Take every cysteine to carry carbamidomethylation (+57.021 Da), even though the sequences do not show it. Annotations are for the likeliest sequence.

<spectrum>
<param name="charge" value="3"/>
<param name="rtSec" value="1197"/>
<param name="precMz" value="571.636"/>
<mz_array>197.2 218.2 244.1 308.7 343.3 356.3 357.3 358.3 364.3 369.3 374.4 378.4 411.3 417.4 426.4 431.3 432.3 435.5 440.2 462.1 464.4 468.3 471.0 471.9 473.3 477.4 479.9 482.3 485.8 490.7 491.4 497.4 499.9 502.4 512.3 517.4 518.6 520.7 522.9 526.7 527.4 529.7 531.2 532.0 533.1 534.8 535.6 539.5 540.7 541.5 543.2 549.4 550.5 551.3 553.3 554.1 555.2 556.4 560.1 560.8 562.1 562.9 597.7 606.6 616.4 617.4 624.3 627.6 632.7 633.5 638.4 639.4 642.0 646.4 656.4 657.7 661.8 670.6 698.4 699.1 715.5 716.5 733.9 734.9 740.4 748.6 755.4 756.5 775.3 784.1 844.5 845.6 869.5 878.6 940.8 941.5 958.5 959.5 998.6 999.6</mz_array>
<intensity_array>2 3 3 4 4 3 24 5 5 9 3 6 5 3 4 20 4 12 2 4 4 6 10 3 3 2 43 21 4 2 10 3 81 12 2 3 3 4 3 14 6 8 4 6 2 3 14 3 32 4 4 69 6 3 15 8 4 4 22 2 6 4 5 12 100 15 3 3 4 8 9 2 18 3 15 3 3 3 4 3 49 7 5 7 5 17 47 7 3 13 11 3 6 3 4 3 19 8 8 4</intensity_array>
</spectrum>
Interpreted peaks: y2 +AK at 218.2 | y5 +GGV at 431.3 | y6 +A at 502.4 | y7 +N at 616.4 | y8 +V at 715.5 | y9 +E at 844.5 | y10 +N at 958.5 | y10^2+ at 479.9 | y11^2+ +V at 529.7 | b4 at 468.3 | b6 +ST at 656.4 | b7 +V at 755.4 | b8 +N at 869.5 | b8^2+ at 435.5 | b9 +E at 998.6 | b9^2+ at 499.9 | b10^2+ +V at 549.4 | b11^2+ +N at 606.6 | b12^2+ +A at 642.0 | b15^2+ +GGV at 748.6 | b16^2+ +A at 784.1 | y4-NH3 at 357.3 | y10-H2O^2+ at 471.0 | b6-H2O at 638.4 | y5 iso1 at 432.3 | y7 iso1 at 617.4 | y8 iso1 at 716.5 | b7 iso1 at 756.5 | y9 iso1 at 845.6 | y10 iso1 at 959.5 | b9 iso1 at 999.6
Hits:
* PRVDSTVNEVNAGGVAK	0.99
PTMs: none
Monoisotopic mass: 1711.8853 Da
Share of listed intensity explained: 64%
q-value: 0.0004
Source protein: D-3-phosphoglycerate dehydrogenase (serA, P35136)
Residues: 374-390
Precursor neutral mass: 1711.886 Da

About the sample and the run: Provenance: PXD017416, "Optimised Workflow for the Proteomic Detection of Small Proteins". Derived from Bacillus subtilis subsp. subtilis str. 168. Sample details: strain: 168 trp+; material: cells (intracellular proteins); extract: Lys-C digest; method: LTQ Orbitrap Elite, CID. These are CID spectra. Fragment tolerance: 0.5 m/z.